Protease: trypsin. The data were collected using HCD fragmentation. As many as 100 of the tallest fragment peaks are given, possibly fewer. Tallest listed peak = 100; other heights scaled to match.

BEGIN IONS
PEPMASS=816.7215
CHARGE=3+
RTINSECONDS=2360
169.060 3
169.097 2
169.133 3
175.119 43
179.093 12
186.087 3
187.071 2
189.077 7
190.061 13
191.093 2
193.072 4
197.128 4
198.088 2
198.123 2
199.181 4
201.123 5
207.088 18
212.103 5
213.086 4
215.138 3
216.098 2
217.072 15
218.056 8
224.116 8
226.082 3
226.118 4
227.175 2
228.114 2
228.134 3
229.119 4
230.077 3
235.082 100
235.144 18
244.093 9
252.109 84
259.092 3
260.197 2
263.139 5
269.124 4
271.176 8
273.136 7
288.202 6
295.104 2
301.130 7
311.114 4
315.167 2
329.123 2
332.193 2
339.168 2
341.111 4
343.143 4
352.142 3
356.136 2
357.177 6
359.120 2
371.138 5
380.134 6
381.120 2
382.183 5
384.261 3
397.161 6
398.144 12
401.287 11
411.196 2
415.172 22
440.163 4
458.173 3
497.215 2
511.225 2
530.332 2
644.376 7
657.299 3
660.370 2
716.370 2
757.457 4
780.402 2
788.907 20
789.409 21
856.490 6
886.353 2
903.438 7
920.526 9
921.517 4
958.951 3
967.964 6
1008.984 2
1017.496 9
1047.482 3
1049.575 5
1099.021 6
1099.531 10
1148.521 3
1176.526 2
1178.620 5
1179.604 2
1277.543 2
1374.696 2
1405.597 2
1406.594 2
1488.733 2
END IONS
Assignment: NHYVEGGDAGNREEYINELIR, probability 99%
Modified residues: none | Chemical formula: C104H158N32O37 | Calculated monoisotopic mass: 2447.1466 Da | Explained intensity: 72% | Measured neutral mass: 2447.143 Da | Order not shown by the fragments: N1-H2, G6-D8, A9-R12
Peak labels:
b2-NH3+ 235.082
b2+ 252.109
y1+ 175.119
b3+ 415.172
y13++ 13C 789.409
y13++ 788.907
int YV-CO 235.144
b3-NH3+ 398.144
y3+ 401.287
y19++ 13C 1099.531
y18++ 1017.496
y7+ 920.526
int NE 244.093
a2+ 224.116
y2-NH3+ 271.176
y16++ 903.438
int HY 301.130
y5+ 644.376
int HY-CO 273.136
int INE 357.177
y17++ 967.964
b3-H2O+ 397.161
y2+ 288.202
y19++ 1099.021
int YV 263.139
int VE-CO 201.123
y9+ 1178.620
y8+ 1049.575
int LI-CO 199.181
y6+ 757.457
int VE 229.119
int GGD 230.077
int IN 228.134
int NE-H2O 226.082
int EG-H2O 169.060
y17-H2O++ 958.951
y3-NH3+ 384.261
int EE 259.092
y13-NH3++ 780.402
int EG 187.071
int NE-CO 216.098
y4+ 530.332
y12-NH3+ 1488.733
int LI 227.175
y11-NH3++ 716.370
b4-NH3+ 497.215
int INE-H2O 339.168
int EGGD 359.120
y18-NH3++ 1008.984